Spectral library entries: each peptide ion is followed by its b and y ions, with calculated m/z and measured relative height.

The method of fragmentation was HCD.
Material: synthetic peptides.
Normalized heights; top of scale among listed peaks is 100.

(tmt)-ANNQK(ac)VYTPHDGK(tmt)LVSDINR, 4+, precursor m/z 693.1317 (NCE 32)
175.1190 6 y1
301.2073 3 b1
402.2459 16 y3
414.2323 75 b5 2+
463.7665 13 b6 2+
494.9457 10 y11 3+
517.2729 5 y4
527.2966 28 y12 3+
529.2932 7 b3
560.9792 4 y13 3+
595.8220 9 b8 2+
615.3336 7 y14 3+
615.8720 29 y9 2+
648.3564 2 y15 3+
657.3517 21 b4
673.3855 21 y10 2+
703.3734 4 y6
741.9149 15 y11 2+
790.0936 6 b17 3+
790.4413 100 y12 2+
827.4573 26 b5
840.9651 20 y13 2+
865.8026 4 b19 3+
922.4968 35 y14 2+
926.5257 21 b6
972.0310 17 y15 2+
977.5310 4 b13 2+
1057.0837 5 y16 2+
1089.5890 5 b7
1190.6367 5 b8
1230.7367 2 y9

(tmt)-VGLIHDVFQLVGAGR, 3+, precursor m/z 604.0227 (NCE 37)
175.1190 3 y1
232.1404 1 y2
303.1775 1 y3
329.2386 2 b1
360.1990 12 y4
375.2472 18 b5 2+
386.2601 4 b2
432.7607 100 b6 2+
459.2674 17 y5
482.2949 23 b7 2+
499.3441 30 b3
555.8291 7 b8 2+
572.3515 18 y6
599.8200 3 y11 2+
612.4282 45 b4
619.8584 9 b9 2+
676.4004 2 b10 2+
700.4100 17 y7
749.4871 2 b5
847.4785 29 y8
864.5141 4 b6
946.5469 12 y9
963.5825 1 b7
1061.5739 14 y10
1198.6327 2 y11

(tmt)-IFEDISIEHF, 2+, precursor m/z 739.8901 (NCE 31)
166.0863 5 y1
303.1452 52 y2
343.2543 12 b1
432.1878 10 y3
490.3227 4 b2
545.2719 4 y4
619.3653 7 b3
632.3038 5 y5
657.3506 20 b9 2+
734.3922 44 b4
745.3879 6 y6
847.4763 23 b5
934.5083 54 b6
1047.5924 22 b7
1136.5259 5 y9
1176.6350 100 b8

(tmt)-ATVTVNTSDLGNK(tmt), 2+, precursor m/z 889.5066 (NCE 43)
301.2073 77 b1
376.2757 35 y1
402.2550 100 b2
490.3187 14 y2
501.3234 50 b3
547.3401 29 y3
602.3711 47 b4
660.4242 29 y4
701.4395 12 b5
775.4511 5 y5
815.4824 9 b6
862.4832 6 y6
916.5301 3 b7
963.5308 3 y7
1077.5737 3 y8
1118.5891 5 b9
1176.6422 3 y9

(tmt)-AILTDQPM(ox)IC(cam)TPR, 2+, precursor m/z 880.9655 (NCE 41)
175.1190 13 y1
272.1717 32 y2
301.2073 100 b1
373.2194 9 y3
414.2914 69 b2
527.3754 37 b3
533.2501 7 y4
628.4232 16 b4
646.3341 9 y5
743.4501 61 b5
871.5087 36 b6
968.5614 2 b7

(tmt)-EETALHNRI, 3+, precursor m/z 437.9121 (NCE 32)
270.1561 62 y4 2+
288.2030 4 y2
326.6981 15 y5 2+
359.2128 12 b1
362.2166 3 y6 2+
402.2459 50 y3
412.7405 4 y7 2+
455.7452 3 b6 2+
477.2618 1 y8 2+
488.2554 32 b2
512.7667 1 b7 2+
539.3049 100 y4
589.3031 56 b3
652.3889 25 y5
660.3402 87 b4
723.4260 8 y6
773.4243 23 b5
824.4737 2 y7
953.5163 1 y8

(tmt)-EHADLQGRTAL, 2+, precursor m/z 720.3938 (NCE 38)
132.1019 3 y1
203.1390 6 y2
304.1867 3 y3
359.2128 85 b1
398.2136 11 b5 2+
460.2878 4 y4
462.2429 15 b6 2+
490.7536 8 b7 2+
496.2717 38 b2
517.3093 13 y5
541.2911 16 y10 2+
567.3088 21 b3
568.8041 30 b8 2+
619.3279 9 b9 2+
645.3679 20 y6
654.8466 11 b10 2+
682.3358 100 b4
758.4519 90 y7
795.4199 20 b5
873.4789 19 y8
923.4784 12 b6
944.5160 24 y9
980.4999 6 b7
1081.5748 33 y10

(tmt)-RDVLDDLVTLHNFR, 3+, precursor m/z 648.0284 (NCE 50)
175.1190 44 y1
193.6393 8 b1 2+
251.1528 85 b2 2+
287.1483 11 y4 2+
300.6870 10 b3 2+
322.1874 12 y2
357.2290 8 b4 2+
386.2713 14 b1
414.7425 66 b5 2+
436.2303 17 y3
472.2560 100 b6 2+
501.2982 15 b2
528.7980 6 b7 2+
573.2892 22 y4
600.3667 6 b3
686.3733 10 y5
713.4507 8 b4
787.4210 25 y6
828.4777 21 b5
886.4894 4 y7
943.5046 43 b6
1056.5887 6 b7

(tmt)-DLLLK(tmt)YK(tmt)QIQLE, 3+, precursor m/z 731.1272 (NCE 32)
521.3572 100 b5 2+

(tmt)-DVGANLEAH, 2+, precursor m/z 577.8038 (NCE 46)
156.0768 100 y1
227.1139 20 y2
345.1971 32 b1
356.1565 1 y3
444.2656 13 b2
501.2870 24 b3
572.3242 27 b4
686.3671 56 b5
799.4511 8 b6
928.4937 5 b7

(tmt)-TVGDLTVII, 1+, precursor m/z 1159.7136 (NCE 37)
331.2179 32 b1
430.2863 16 b2
487.3078 6 b3
602.3347 100 b4
715.4188 27 b5
816.4664 39 b6
915.5349 14 b7

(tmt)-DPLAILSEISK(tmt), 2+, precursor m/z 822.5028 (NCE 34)
345.1971 100 b1
376.2757 17 y1
442.2499 5 b2
463.3078 25 y2
555.3340 14 b3
576.3918 23 y3
626.3711 35 b4
650.4079 4 y10 2+
705.4344 9 y4
739.4551 34 b5
792.4664 31 y5
852.5392 20 b6
905.5505 36 y6
939.5712 7 b7
1018.6346 15 y7
1068.6139 11 b8
1089.6716 16 y8
1181.6979 6 b9
1202.7557 3 y9
1268.7300 4 b10
1299.8085 43 y10

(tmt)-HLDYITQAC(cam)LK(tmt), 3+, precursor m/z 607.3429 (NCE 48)
184.1182 2 b1 2+
298.1737 45 b3 2+
367.2291 48 b1
376.2757 45 y1
379.7054 6 b4 2+
480.3132 12 b2
489.3598 22 y2
595.3401 100 b3
649.3904 12 y3
720.4276 8 y4
758.4034 21 b4
871.4875 3 b5